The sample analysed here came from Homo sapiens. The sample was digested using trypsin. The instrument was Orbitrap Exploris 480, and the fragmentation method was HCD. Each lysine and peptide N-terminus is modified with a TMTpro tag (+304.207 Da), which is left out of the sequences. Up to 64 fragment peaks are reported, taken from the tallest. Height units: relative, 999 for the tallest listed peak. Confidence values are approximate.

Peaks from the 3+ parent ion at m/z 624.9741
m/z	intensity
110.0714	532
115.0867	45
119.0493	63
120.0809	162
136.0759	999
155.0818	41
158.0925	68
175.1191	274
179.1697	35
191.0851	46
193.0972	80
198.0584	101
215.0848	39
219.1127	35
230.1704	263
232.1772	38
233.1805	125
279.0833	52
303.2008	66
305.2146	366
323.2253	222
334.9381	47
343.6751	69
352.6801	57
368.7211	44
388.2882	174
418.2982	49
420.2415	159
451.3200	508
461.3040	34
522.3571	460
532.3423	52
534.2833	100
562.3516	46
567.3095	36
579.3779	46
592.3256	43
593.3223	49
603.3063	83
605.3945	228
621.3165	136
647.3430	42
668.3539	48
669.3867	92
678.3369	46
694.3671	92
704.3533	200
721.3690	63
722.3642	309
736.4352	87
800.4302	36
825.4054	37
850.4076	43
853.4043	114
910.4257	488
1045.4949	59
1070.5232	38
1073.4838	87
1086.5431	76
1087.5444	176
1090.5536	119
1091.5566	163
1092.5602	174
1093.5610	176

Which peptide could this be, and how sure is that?
  DNSTMGYMM[Oxidation]AK 90%
  DNSTMGYM[Oxidation]MAK 5%

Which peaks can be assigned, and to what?
136.0759  Imm-Y
279.0833  internal MM[Oxidation]
305.2146  cleaved tag
420.2415  b1+
451.3200  y1+
522.3571  y2+
534.2833  b2+
593.3223  a3+
603.3063  b3-H2O+
605.3945  y3-CH4SO+
621.3165  b3+
669.3867  y3+
694.3671  a4+
704.3533  b4-H2O+
722.3642  b4+
736.4352  y4-CH4SO+
800.4302  y4+
825.4054  a5+
853.4043  b5+
910.4257  b6+
1045.4949  a7+
1073.4838  b7+

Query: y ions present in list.
y1, y2, y3 and y4.

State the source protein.
Heat shock protein HSP 90-beta (HSP90AB1, P08238), residues 613 to 623; the same sequence is also encoded elsewhere (other genes: 1).

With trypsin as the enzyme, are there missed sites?
No, none.